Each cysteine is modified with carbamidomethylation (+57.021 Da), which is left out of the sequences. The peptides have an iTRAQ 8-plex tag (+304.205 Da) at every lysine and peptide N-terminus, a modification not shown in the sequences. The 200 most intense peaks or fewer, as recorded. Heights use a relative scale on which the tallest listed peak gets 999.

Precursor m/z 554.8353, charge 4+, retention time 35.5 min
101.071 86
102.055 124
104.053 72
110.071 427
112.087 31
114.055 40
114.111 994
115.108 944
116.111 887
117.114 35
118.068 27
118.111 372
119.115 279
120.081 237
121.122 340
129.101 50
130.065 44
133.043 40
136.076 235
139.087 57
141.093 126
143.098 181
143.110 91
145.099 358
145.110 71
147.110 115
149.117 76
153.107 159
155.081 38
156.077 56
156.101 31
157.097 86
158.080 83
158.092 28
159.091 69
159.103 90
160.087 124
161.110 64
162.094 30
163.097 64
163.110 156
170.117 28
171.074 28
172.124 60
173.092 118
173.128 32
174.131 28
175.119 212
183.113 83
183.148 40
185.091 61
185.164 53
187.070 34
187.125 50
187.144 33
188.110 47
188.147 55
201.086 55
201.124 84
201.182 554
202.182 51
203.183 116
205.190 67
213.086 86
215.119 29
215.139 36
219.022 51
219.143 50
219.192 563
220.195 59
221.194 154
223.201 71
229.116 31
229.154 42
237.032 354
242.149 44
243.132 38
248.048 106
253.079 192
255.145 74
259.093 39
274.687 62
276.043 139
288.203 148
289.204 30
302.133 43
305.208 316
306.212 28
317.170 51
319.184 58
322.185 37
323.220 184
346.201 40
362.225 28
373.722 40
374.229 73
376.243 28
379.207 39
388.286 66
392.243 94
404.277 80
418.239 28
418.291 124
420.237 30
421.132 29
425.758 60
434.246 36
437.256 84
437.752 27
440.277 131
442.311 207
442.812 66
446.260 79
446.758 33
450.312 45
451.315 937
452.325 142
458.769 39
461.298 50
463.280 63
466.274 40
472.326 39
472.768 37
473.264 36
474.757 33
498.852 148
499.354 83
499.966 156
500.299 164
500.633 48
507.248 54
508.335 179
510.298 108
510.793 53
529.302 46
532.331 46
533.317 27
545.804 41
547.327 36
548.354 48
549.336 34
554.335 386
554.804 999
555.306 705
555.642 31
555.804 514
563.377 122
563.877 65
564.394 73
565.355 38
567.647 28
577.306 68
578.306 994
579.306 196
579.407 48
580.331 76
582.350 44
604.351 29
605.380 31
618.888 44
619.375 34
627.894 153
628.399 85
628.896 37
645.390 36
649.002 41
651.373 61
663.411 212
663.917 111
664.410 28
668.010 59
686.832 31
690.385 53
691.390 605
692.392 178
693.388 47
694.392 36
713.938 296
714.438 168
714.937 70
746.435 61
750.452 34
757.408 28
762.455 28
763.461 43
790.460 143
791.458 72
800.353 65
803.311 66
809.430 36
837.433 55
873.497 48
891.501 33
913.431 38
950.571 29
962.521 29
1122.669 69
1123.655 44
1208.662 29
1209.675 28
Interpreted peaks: 451.32 y1 | 442.31 y2(2+) | 498.85 y3(2+) | 563.38 y4(2+) | 627.89 y5(2+) | 663.41 y6(2+) | 713.94 y7(2+) | 763.46 y8(2+) | 392.24 b1 | 463.28 b2 | 578.31 b3 | 691.39 b4 | 790.46 b5 | 891.50 b6 | 618.89 y5-H2O(2+) | 619.38 y5-NH3(2+) | 873.50 b6-H2O | 302.13 int. TAE | 102.06 imm. E | 305.21 intact tag | 114.11 tag reporter | 115.11 tag reporter | 116.11 tag reporter | 117.11 tag reporter | 118.11 tag reporter | 119.12 tag reporter | 121.12 tag reporter | 306.21 intact tag M+1 | 442.81 y2(2+) M+1 | 499.35 y3(2+) M+1 | 563.88 y4(2+) M+1 | 579.31 b3 M+1 | 628.40 y5(2+) M+1 | 628.90 y5(2+) M+2 | 663.92 y6(2+) M+1 | 692.39 b4 M+1 | 714.44 y7(2+) M+1 | 714.94 y7(2+) M+2 | 791.46 b5 M+1
Candidate: SADLVTAEELKK
Confidence in the match: high, 99%
PTMs: only the fixed ones | Monoisotopic mass: 2215.3192 Da | Precursor error: -3.2 ppm | Matched intensity: 40% | Backbone bonds with an ion: 11 of 11 | From protein: Pyruvate dehydrogenase E1 component subunit alpha (C7M84_005496, A0A3R7SUP0) | Taxon: Penaeus vannamei | Termini: one end was not made by the enzyme | Residues the ladder does not order: none

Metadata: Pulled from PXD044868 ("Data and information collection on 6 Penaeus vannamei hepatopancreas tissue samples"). Sample source (organism): Penaeus vannamei. Sample details: material: hepatopancreas; treatment: white spot syndrome virus infection; time: 12 h post infection. The digest was prepared with trypsin. Instrument of acquisition: Q Exactive HF.